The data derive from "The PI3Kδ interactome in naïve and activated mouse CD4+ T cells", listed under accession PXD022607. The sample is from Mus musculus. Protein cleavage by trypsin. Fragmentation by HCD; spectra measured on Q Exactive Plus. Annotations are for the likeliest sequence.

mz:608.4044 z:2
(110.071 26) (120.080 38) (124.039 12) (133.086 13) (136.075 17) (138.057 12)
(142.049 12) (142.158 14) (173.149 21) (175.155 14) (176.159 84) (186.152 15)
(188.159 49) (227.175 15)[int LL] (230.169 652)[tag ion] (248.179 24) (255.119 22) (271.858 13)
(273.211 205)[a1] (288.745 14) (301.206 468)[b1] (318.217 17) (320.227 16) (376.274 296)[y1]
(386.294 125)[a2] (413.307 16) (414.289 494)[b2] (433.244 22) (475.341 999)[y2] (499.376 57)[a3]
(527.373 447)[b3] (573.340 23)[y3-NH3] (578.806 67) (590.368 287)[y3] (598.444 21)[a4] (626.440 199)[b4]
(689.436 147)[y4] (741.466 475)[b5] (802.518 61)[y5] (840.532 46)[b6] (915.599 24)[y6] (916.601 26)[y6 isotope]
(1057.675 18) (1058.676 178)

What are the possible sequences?
1. (tmt)-ALLVN(deam)VK(tmt) (0.99)

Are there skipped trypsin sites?
It has none.